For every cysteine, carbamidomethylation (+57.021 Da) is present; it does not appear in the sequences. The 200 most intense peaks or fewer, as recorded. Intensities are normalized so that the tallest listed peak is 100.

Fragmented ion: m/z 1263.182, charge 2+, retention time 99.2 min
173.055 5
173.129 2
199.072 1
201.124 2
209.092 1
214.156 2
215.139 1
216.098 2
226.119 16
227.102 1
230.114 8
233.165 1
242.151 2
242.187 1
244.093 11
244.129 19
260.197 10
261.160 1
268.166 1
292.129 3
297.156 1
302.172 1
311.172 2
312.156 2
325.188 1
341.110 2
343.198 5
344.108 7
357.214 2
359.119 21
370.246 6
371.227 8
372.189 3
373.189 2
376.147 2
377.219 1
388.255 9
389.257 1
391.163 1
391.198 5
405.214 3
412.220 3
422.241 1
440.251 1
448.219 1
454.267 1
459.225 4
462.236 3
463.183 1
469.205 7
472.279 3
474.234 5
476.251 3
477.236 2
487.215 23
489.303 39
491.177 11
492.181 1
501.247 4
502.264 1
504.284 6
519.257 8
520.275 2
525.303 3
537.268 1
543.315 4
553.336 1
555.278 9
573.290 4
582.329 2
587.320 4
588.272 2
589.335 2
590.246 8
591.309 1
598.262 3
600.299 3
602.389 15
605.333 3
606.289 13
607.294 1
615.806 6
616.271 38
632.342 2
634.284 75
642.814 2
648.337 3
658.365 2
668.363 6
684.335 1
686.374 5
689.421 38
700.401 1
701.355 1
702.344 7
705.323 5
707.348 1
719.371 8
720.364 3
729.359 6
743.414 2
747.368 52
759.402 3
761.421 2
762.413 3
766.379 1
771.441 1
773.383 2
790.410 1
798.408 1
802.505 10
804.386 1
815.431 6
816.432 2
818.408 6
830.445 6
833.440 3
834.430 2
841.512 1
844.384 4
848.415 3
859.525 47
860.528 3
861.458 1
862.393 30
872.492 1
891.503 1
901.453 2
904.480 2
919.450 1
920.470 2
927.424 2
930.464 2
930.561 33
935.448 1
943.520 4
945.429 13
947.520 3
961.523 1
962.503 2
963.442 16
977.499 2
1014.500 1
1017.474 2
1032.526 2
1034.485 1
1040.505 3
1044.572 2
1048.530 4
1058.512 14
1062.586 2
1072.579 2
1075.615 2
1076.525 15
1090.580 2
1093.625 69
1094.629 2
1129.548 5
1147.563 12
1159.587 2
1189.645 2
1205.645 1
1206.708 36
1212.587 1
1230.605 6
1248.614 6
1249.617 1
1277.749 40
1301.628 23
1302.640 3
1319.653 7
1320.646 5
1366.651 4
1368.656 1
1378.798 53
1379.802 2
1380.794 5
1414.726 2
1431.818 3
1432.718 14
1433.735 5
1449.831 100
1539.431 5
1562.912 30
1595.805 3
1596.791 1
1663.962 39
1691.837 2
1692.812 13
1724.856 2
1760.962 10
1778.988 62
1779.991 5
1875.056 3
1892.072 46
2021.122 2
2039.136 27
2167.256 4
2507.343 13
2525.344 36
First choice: DGADKFIDTIATAIYAGLSITQLK
Chance of being right: 99%
Other possibilities: none
Modifications: none
Elemental formula: C114H185N27O37
Intensity explained: 79%
Bond coverage: 21 of 23
Protein match: Pyridine nucleotide-disulfide oxidoreductase (FUT82_17000, A0A0B7GSM5)
Residues: 391-414
Measured neutral mass: 2524.349 Da
Order taken from the database: D1-G2, L23-K24
Interpreted peaks:
m/z 173.055: b2
m/z 173.129: int. LS-CO
m/z 201.124: int. LS
m/z 214.156: int. QL-CO
m/z 215.139: int. TI
m/z 216.098: a3
m/z 230.114: int. TQ
m/z 233.165: int. FI-CO
m/z 242.151: int. QL
m/z 242.187: y2-H2O
m/z 244.093: b3
m/z 244.129: int. DK
m/z 260.197: y2
m/z 261.160: int. FI
m/z 292.129: int. YAG
m/z 302.172: int. SIT
m/z 325.188: int. ITQ-H2O
m/z 341.110: b4-H2O
m/z 343.198: int. ITQ
m/z 357.214: int. IATA
m/z 359.119: b4
m/z 370.246: y3-H2O
m/z 371.227: y3-NH3
m/z 372.189: int. GADK
m/z 388.255: y3
m/z 389.257: int. KFI
m/z 391.198: int. DKF
m/z 405.214: int. IYAG
m/z 462.236: int. ADKF
m/z 469.205: b5-H2O
m/z 472.279: y4-NH3
m/z 477.236: int. FIDT
m/z 487.215: b5
m/z 489.303: y4
m/z 504.284: int. DKFI
m/z 602.389: y5
m/z 606.289: a6
m/z 607.294: a6 13C
m/z 615.806: b12-H2O^2
m/z 616.271: b6-H2O
m/z 634.284: b6
m/z 689.421: y6
m/z 719.371: a7
m/z 729.359: b7-H2O
m/z 747.368: b7
m/z 798.408: b15^2
m/z 802.505: y7
m/z 841.512: y8-H2O
m/z 844.384: b8-H2O
m/z 859.525: y8
m/z 860.528: y8 13C
m/z 862.393: b8
m/z 930.561: y9
m/z 935.448: a9
m/z 945.429: b9-H2O
m/z 963.442: b9
m/z 1048.530: a10
m/z 1058.512: b10-H2O
m/z 1075.615: y10-H2O
m/z 1076.525: b10
m/z 1093.625: y10
m/z 1094.629: y10 13C
m/z 1129.548: b11-H2O
m/z 1147.563: b11
m/z 1206.708: y11
m/z 1230.605: b12-H2O
m/z 1248.614: b12
m/z 1249.617: b12 13C
m/z 1277.749: y12
m/z 1301.628: b13-H2O
m/z 1302.640: b13-H2O 13C
m/z 1319.653: b13
m/z 1320.646: b13 13C
m/z 1378.798: y13
m/z 1379.802: y13 13C
m/z 1414.726: b14-H2O
m/z 1431.818: y14-H2O
m/z 1449.831: y14
m/z 1562.912: y15
m/z 1595.805: b15
m/z 1663.962: y16
m/z 1778.988: y17
m/z 1779.991: y17 13C
m/z 1875.056: y18-NH3
m/z 1892.072: y18
m/z 2021.122: y19-H2O
m/z 2039.136: y19
m/z 2167.256: y20
m/z 2525.344: prec

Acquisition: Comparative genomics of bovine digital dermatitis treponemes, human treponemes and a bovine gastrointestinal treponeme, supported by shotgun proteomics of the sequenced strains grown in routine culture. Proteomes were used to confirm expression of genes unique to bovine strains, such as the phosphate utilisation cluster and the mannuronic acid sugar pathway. The proteins were cleaved with trypsin. Instrument for these spectra: Q Exactive.